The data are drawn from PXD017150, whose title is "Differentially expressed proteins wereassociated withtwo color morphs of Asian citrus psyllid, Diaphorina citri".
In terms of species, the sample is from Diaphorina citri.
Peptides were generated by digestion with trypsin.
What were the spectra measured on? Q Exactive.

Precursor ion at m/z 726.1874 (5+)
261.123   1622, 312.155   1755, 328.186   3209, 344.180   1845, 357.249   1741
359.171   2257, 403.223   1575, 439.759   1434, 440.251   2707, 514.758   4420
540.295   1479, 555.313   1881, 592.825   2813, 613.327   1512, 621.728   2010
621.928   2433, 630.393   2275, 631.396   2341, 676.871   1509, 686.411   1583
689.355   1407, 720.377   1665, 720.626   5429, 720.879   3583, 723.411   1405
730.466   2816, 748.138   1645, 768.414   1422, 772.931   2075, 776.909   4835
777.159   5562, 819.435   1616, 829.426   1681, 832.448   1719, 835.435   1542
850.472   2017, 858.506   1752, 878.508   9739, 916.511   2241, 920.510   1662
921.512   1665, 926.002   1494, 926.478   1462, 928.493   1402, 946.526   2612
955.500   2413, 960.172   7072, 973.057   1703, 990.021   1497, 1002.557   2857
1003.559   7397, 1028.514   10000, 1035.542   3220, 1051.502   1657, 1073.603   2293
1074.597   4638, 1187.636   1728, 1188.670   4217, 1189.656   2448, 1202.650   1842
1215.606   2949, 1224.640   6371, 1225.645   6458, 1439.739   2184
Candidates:
1) VEVPVPQPYNVERPVPYPVDKPVPYEVHVER - fairly high
Chemical formula: C169H256N42O47 | Precursor mass error: +2.0 ppm | Explained intensity: 30% | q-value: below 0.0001 | Neutral mass: 3625.901 Da
Marked peaks: 312.155 is PVD internal, 328.186 is b(3), 403.223 is y(3), 440.251 is PVDK internal, 514.758 is y(8)^2, 540.295 is y(4), 676.871 is y(11)^2, 768.414 is y(6), 832.448 is y(14)^2, 835.435 is y(21)^3, 960.172 is y(24)^3, 1028.514 is y(8), 1224.640 is y(10), 1225.645 is y(10)+i, 1439.739 is y(24)^2
Probable co-eluting peptide: TEITSVVKEPGLAYVETPIK, 3+, precursor 725.40. Ions: 344.180 is b(3), 357.249 is y(3), 686.411 is y(6), 920.510 is y(8)